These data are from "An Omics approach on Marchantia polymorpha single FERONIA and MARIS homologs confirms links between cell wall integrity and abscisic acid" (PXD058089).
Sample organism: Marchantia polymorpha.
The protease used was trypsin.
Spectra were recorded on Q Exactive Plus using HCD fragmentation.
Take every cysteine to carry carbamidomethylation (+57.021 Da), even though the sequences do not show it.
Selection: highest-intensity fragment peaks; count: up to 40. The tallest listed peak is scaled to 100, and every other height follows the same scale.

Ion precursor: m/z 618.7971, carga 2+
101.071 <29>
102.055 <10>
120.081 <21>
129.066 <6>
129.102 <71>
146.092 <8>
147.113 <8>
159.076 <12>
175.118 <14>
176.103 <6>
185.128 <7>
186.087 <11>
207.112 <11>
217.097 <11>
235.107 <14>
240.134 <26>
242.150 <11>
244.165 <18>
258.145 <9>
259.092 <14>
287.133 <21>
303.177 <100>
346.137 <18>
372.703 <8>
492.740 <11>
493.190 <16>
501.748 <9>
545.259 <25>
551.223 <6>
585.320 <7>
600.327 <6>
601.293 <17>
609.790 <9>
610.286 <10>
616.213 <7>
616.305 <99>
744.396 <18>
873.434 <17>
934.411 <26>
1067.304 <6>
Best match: FSEEKPTDQR (near certain, 99%)
Modifications: none
Elemental formula: C52H81N15O20
Calculated monoisotopic mass: 1235.5782 Da
Share of listed intensity explained: 69%
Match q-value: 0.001
Neutral mass: 1235.580 Da
Specificity: one end was not made by the enzyme
Identified fragments: {"101.071": "Q immonium", "102.055": "E immonium", "120.081": "F immonium", "175.118": "y1", "207.112": "a2", "217.097": "b2-H2O", "235.107": "b2", "240.134": "EK-H2O internal", "258.145": "EK internal", "259.092": "EE internal", "303.177": "y2", "346.137": "b3-H2O", "372.703": "y6²⁺", "492.740": "y8-H2O²⁺", "493.190": "b4", "501.748": "y8²⁺", "545.259": "y9²⁺", "609.790": "precursor-H2O²⁺", "610.286": "precursor-NH3²⁺", "616.305": "y5", "744.396": "y6", "873.434": "y7", "934.411": "b8"}